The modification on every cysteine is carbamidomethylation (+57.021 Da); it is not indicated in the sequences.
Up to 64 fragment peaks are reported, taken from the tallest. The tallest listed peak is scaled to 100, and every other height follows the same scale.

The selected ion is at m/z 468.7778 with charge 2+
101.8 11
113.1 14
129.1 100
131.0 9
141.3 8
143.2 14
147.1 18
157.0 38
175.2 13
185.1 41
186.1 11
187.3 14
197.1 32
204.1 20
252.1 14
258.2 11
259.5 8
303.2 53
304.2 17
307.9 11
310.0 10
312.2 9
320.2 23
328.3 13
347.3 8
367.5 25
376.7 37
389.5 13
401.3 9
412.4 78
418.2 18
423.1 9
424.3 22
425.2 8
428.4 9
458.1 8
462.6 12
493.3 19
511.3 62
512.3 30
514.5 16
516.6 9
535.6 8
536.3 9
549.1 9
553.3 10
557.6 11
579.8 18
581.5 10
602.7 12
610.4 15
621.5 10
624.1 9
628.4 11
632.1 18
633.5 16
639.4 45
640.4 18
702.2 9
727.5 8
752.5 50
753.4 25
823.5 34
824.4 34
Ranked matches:
1. IALKSGYGK | 0.99
Calculated mass: 935.5440 Da
Precursor error: -3.2 ppm
Intensity explained: 47%
Cleavages seen: 7 of 8
Protein match: Protein FRG1 (FRG1, Q14331)
Protein positions: 107-115
Measured neutral mass: 935.541 Da
Order not shown by the fragments: G6-Y7
Ion assignments: y1+ at 147.1; y2+ at 204.1; y4+ at 424.3; y5+ at 511.3; y6+ at 639.4; y6++ at 320.2; y7+ at 752.5; y7++ at 376.7; y8+ at 823.5; y8++ at 412.4; b2+ at 185.1; y1-H2O+ at 129.1; y5-H2O+ at 493.3; b6-NH3+ at 553.3; y4+ isotope at 425.2; y6+ isotope at 640.4; y7+ isotope at 753.4

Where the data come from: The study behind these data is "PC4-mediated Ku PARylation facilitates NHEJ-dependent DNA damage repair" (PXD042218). Sample species: Homo sapiens. Sample conditions: strain: Huh7; material: cell lysate; treatment: immunoprecipitation with anti-PC4 antibody; extract: anti-PC4 immunoprecipitate. Peptides were generated by digestion with trypsin. MS instrument: Orbitrap Fusion | fragmentation: HCD. MS2 resolution: low (0.5 m/z tolerance).